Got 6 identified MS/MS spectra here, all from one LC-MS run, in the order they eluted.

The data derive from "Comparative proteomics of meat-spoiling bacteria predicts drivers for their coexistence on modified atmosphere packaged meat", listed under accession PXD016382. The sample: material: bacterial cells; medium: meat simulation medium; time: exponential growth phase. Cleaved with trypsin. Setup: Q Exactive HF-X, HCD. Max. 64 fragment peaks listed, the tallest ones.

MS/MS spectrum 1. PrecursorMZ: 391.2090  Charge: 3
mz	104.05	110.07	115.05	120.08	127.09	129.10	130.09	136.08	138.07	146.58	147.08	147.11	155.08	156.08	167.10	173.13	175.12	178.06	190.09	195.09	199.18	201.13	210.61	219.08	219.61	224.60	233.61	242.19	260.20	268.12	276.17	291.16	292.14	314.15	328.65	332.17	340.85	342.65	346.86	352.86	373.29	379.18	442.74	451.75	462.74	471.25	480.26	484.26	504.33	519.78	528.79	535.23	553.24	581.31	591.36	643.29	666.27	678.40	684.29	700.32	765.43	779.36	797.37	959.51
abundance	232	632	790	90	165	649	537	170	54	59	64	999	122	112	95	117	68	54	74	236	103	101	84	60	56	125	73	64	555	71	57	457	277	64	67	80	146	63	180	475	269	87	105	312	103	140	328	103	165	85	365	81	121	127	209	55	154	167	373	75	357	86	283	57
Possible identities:
* GGPGHSSSMIIK selected as M+1 (99%)
Elemental formula: C49H83N15O16S | Bond coverage: 10 of 11 | Order not fixed by the main ion series: none
Ion assignments:
147.11  y1
260.20  y2
373.29  y3
504.33  y4
591.36  y5
678.40  y6
765.43  y7
451.75  y8++
959.51  y9
480.26  y9++
528.79  y10++
352.86  y10+++
115.05  b2
129.10  y1-H2O
130.09  y1-NH3
242.19  y2-H2O
442.74  y8-H2O++
471.25  y9-H2O++
519.78  y10-H2O++
127.09  internal GP-CO
155.08  internal GP
167.10  internal GH-CO
195.09  internal GH
219.08  internal SM
292.14  internal PGH
332.17  internal SMI
379.18  internal PGHS
553.24  internal PGHSSS
104.05  immonium M
110.07  immonium H

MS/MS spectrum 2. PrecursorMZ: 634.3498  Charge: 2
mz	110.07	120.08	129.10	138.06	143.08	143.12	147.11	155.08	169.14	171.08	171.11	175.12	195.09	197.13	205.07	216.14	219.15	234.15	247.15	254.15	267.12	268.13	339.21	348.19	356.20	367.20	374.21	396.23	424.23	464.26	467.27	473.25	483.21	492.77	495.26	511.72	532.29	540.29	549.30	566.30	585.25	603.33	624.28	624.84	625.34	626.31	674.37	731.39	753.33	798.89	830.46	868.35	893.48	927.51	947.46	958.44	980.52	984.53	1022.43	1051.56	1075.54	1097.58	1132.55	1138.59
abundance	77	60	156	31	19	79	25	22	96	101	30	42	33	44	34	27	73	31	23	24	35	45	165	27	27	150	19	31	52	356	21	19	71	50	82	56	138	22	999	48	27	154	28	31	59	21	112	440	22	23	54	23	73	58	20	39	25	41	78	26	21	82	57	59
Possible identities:
* KSASPSTLFNSK selected as M+1 (90%)
Elemental formula: C55H91N15O19 | Bond coverage: 8 of 11 | Order not fixed by the main ion series: P5-L8
Ion assignments:
147.11  y1
234.15  y2
348.19  y3
495.26  y4
893.48  y8
980.52  y9
1051.56  y10
1138.59  y11
216.14  b2
374.21  b4
129.10  y1-H2O
356.20  b4-H2O
540.29  b6-H2O
624.84  parent-H2O++
120.08  immonium F
625.34  parent-H2O++ isotope

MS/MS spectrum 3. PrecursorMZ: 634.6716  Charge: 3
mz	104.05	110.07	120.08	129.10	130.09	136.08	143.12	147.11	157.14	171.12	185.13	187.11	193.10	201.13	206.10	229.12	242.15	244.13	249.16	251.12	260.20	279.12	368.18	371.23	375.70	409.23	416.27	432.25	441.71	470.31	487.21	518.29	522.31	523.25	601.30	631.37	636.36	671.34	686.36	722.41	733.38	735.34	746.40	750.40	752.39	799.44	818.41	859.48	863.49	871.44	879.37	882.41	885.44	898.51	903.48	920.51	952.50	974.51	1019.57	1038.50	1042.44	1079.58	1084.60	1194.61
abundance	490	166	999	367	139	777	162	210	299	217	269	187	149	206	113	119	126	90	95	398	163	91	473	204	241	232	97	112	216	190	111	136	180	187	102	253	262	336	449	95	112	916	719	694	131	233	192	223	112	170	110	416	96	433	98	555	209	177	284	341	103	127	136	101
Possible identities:
* HTGILNNLGVFPDTM(ox)QK selected as M+1 (99%)
Elemental formula: C83H133N23O26S | Bond coverage: 9 of 16 | Order not fixed by the main ion series: H1-I4, P12-Q16
Ion assignments:
147.11  y1
735.34  y6
368.18  y6++
882.41  y7
441.71  y7++
1038.50  y9
409.23  b4
522.31  b5
636.36  b6
750.40  b7
375.70  b7++
863.49  b8
432.25  b8++
920.51  b9
1019.57  b10
129.10  y1-H2O
130.09  y1-NH3
671.34  y6-CH4SO
818.41  y7-CH4SO
974.51  y9-CH4SO
733.38  b7-NH3
903.48  b9-NH3
143.12  internal GI-CO
171.12  internal GI
104.05  immonium M
110.07  immonium H
120.08  immonium F

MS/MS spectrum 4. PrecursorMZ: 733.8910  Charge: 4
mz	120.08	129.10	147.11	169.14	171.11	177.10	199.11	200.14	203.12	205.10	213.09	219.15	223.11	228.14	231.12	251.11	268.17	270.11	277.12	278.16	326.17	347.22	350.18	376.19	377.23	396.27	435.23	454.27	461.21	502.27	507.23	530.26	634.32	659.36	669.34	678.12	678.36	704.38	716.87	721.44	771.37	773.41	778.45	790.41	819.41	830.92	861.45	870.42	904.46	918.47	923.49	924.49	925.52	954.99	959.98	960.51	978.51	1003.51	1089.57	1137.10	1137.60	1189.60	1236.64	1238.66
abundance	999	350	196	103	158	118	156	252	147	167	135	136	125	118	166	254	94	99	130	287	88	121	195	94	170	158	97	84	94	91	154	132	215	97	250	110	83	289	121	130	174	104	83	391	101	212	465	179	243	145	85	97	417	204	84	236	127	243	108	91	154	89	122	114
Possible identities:
* FGPDLKPVAPTFDIDKEENINNVVMK selected as M+2 (99%)
Elemental formula: C132H208N32O41S | Bond coverage: 15 of 25 | Order not fixed by the main ion series: F1-G2, P3-L5, P7-A9, E17-I20, N21-V23
Ion assignments:
147.11  y1
278.16  y2
377.23  y3
704.38  y6
1189.60  y10
659.36  y11++
716.87  y12++
773.41  y13++
830.92  y14++
904.46  y15++
954.99  y16++
1003.51  y17++
669.34  y17+++
1137.10  y20++
205.10  b2
530.26  b5
925.52  b9
129.10  y1-H2O
177.10  a2
502.27  a5
268.17  internal PVA
270.11  internal GPD
326.17  internal PDL
376.19  internal FDI
396.27  internal KPVA
454.27  internal PDLK
461.21  internal PTFD
120.08  immonium F
1137.60  y20++ isotope

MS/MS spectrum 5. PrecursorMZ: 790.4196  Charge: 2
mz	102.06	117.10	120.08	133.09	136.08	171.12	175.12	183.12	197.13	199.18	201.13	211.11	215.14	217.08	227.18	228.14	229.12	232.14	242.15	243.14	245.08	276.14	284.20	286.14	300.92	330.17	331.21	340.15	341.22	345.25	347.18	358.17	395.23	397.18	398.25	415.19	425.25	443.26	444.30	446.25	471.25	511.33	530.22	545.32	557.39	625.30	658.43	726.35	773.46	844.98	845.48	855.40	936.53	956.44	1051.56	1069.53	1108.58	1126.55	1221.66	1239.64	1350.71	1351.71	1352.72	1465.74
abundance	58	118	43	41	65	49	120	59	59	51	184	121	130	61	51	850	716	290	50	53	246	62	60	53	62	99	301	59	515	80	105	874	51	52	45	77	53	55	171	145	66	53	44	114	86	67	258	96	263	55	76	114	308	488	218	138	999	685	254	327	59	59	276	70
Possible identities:
* IDELGDYDTLIVGR selected as M+1 (99%)
Elemental formula: C69H111N17O25 | Bond coverage: 13 of 13 | Order not fixed by the main ion series: none
Ion assignments:
175.12  y1
232.14  y2
331.21  y3
444.30  y4
557.39  y5
658.43  y6
773.46  y7
936.53  y8
1051.56  y9
1108.58  y10
1221.66  y11
1350.71  y12
1465.74  y13
229.12  b2
358.17  b3
471.25  b4
211.11  b2-H2O
340.15  b3-H2O
201.13  a2
330.17  a3
443.26  a4
171.12  internal LG
197.13  internal TL-H2O
199.18  internal LI-CO
215.14  internal TL
217.08  internal DT
227.18  internal LI
243.14  internal EL
245.08  internal DE
286.14  internal LGD
415.19  internal DELG
102.06  immonium E
136.08  immonium Y
1351.71  y12 isotope

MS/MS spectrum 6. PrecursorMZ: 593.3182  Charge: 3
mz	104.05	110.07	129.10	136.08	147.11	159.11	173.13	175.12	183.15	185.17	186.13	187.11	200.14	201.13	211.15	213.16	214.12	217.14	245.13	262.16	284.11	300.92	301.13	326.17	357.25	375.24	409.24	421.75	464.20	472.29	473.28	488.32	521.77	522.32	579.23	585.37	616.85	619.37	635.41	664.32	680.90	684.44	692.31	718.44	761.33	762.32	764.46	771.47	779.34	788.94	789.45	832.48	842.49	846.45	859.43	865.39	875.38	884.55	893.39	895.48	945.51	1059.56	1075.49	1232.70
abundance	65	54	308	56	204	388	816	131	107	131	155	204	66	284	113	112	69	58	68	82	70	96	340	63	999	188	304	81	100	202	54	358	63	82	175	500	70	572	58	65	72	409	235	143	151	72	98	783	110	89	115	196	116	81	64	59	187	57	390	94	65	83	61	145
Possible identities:
* YHYDLSNLSVIDPLK selected as M+1 (99%)
Elemental formula: C82H125N19O25 | Bond coverage: 12 of 14 | Order not fixed by the main ion series: Y1-H2, P13-L14
Ion assignments:
147.11  y1
357.25  y3
472.29  y4
585.37  y5
684.44  y6
771.47  y7
884.55  y8
301.13  b2
464.20  b3
579.23  b4
692.31  b5
779.34  b6
893.39  b7
129.10  y1-H2O
761.33  b6-H2O
875.38  b7-H2O
1075.49  b9-H2O
664.32  a5
865.39  a7
159.11  internal SV-CO
173.13  internal LS-CO
183.15  internal PL-CO
185.17  internal VI-CO
187.11  internal SV
201.13  internal LS
211.15  internal PL
213.16  internal VI
326.17  internal IDP
110.07  immonium H
136.08  immonium Y